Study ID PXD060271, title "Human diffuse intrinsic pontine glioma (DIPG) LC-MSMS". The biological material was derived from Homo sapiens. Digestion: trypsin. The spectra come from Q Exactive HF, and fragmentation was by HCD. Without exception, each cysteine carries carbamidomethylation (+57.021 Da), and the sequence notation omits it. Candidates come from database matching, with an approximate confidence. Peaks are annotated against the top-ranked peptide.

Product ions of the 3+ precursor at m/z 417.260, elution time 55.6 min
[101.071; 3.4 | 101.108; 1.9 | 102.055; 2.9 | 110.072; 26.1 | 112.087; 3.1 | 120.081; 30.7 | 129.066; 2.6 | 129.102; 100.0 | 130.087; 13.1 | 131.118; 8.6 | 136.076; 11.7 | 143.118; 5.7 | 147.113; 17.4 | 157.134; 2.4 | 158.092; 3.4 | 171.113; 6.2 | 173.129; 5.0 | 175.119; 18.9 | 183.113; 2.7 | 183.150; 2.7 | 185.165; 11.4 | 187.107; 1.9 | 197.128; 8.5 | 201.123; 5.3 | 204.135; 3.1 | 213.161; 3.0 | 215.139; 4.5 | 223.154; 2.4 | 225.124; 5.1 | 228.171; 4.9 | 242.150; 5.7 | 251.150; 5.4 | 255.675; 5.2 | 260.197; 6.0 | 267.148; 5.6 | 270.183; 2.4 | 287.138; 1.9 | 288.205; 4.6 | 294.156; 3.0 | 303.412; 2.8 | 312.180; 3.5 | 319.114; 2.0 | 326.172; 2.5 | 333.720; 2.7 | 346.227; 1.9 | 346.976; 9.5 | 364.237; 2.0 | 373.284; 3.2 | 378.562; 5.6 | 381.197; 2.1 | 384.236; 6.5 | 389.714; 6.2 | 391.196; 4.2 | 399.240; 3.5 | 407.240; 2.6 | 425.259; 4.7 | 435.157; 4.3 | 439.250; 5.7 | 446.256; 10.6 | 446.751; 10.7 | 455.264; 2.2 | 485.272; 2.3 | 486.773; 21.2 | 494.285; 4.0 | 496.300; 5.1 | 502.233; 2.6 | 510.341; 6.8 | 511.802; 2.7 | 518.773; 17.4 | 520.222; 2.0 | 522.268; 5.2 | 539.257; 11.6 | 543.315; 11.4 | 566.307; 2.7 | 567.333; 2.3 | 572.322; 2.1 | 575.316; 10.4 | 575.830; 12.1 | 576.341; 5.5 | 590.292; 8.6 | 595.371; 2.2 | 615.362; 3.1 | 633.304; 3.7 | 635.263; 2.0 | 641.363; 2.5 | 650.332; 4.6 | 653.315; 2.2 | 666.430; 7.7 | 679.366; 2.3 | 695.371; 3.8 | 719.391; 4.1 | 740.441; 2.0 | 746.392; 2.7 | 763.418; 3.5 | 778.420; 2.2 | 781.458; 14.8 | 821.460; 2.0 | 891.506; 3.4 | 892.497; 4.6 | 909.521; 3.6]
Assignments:
y1-H2O	129.102
imm(H)	110.072
y1	147.113
y7	781.458
y1-NH3	130.087
y8-NH3^2	446.751
y8-H2O^2	446.256
y6	666.430
y4	510.341
y10^3	384.236
y2	260.197
b8^2	439.250
y4^2	255.675
b2	228.171
y8-NH3	892.497
y8	909.521
b6-H2O^2	312.180
imm(Q)	101.071
y8-H2O	891.506
y3	373.284
internal GVH	294.156
y9^2	511.802
y6^2	333.720
internal GVHI	407.240
b6	641.363
y10-NH3^2	567.333
internal KLQD	485.272
y8^2	455.264
b7	740.441
internal HII	364.237
imm(K)	101.108
Candidate: VKLQDGVHIIK
Match confidence: 99%
Mods: none
Monoisotopic mass: 1248.7554 Da
Bond coverage: 10 of 10
From protein: Probable U3 small nucleolar RNA-associated protein 11 (UTP11, Q9Y3A2)
Observed mass: 1248.758 Da
Order not fixed by the main ion series: none